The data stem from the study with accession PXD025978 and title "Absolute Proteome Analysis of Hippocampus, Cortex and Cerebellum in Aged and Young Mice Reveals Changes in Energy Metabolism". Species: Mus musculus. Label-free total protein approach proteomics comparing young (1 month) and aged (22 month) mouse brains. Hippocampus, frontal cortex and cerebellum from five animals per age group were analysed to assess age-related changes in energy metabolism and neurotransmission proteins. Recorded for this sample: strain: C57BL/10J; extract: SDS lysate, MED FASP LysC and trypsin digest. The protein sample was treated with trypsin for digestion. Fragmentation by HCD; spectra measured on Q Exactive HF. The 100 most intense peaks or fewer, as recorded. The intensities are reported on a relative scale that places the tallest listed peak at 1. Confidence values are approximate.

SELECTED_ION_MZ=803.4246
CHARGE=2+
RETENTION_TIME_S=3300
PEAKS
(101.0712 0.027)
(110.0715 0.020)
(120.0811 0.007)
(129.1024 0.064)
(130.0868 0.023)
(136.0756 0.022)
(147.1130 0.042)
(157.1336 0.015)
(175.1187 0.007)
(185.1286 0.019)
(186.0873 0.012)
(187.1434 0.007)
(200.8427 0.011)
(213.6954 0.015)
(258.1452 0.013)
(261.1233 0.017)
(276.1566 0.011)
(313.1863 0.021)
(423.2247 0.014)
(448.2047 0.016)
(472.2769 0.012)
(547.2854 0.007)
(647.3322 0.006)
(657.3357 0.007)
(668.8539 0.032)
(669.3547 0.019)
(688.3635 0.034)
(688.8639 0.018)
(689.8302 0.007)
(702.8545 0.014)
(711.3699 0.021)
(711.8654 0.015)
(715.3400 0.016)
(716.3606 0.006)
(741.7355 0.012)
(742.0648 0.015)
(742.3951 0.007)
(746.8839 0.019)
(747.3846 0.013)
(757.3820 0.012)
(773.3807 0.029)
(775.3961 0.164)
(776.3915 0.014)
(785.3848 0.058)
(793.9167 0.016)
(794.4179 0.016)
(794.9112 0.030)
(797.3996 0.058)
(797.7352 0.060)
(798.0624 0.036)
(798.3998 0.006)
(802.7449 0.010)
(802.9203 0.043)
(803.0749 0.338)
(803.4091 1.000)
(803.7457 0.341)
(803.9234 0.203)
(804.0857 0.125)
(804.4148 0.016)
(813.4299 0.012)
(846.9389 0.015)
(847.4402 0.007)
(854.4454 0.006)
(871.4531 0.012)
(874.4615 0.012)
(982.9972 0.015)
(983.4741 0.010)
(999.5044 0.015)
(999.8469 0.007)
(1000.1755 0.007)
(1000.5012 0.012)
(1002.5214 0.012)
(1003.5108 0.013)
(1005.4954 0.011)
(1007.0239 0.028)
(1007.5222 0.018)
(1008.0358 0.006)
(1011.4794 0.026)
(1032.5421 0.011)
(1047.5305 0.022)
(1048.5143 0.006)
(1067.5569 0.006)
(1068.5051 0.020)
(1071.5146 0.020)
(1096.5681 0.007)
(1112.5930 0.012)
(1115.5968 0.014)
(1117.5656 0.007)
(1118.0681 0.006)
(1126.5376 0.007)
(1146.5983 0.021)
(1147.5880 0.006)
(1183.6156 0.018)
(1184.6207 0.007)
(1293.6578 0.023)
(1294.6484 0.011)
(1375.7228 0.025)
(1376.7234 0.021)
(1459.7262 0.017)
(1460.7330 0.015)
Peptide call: LAQFVARNGPEFEK (99%)
Mods: none
Chemical formula: C73H112N20O21
Error: +2.2 ppm
Matched intensity: 13%
Peak annotations:
| m/z | ion |
|---|---|
| 101.0712 | imm. Q |
| 120.0811 | imm. F |
| 129.1024 | y1-H2O+ |
| 130.0868 | y1-NH3+ |
| 147.1130 | y1+ |
| 157.1336 | a2+ |
| 185.1286 | b2+ |
| 258.1452 | y2-H2O+ |
| 276.1566 | y2+ |
| 313.1863 | b3+ |
| 423.2247 | y3+ |
| 647.3322 | y11++ |
| 657.3357 | b12-NH3++ |
| 702.8545 | y12-NH3++ |
| 711.3699 | y12++ |
| 711.8654 | y12++ isotope |
| 746.8839 | y13++ |
| 747.3846 | y13++ isotope |
| 794.9112 | parent-NH3++ |
| 1047.5305 | y9+ |
| 1146.5983 | y10+ |
| 1183.6156 | b11+ |
| 1184.6207 | b11+ isotope |
| 1293.6578 | y11+ |
| 1459.7262 | b13+ |
| 1460.7330 | b13+ isotope |